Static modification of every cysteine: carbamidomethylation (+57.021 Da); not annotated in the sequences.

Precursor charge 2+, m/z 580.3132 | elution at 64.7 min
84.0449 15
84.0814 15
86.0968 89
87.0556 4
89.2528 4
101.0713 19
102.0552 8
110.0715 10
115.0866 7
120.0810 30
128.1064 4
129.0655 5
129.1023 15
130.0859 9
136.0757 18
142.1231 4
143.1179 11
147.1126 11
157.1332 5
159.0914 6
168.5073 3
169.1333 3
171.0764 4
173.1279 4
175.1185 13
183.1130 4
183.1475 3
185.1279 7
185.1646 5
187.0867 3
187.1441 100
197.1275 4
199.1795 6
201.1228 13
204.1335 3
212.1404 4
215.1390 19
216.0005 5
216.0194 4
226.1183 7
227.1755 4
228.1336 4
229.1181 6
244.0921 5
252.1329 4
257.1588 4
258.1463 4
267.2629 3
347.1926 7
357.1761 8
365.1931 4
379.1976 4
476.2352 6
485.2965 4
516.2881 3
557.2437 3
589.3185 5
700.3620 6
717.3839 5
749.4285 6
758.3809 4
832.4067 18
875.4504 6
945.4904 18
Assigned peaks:
mz,ion
147.1126,y1
347.1926,y3
476.2352,y4
589.3185,y5
717.3839,y6
832.4067,y7
945.4904,y8
215.1390,b2
129.1023,y1-H2O
130.0859,y1-NH3
258.1463,y2-H2O
197.1275,b2-H2O
187.1441,a2
199.1795,IL-CO internal
201.1228,LD-CO internal
227.1755,IL internal
229.1181,LD internal
244.0921,DQ internal
357.1761,LDQ internal
84.0449,immonium E-H2O
84.0814,immonium K-NH3
86.0968,immonium L/I
101.0713,immonium Q
102.0552,immonium E
Candidate sequences: {"TILDQLEAEK": "confident, 99%"}
Mods: none; Formula: C50H86N12O19; Matched intensity: 63%; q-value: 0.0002; From protein: Thioredoxin domain-containing protein 6 (NME9, Q86XW9); Position in protein: 108-117; Organism: Homo sapiens; Neutral mass: 1158.612 Da; Order not shown by the fragments: T1-I2, A8-E9

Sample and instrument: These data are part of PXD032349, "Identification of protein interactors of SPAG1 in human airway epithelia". Organism: Homo sapiens. Enzyme: trypsin. Setup: Q Exactive HF, HCD.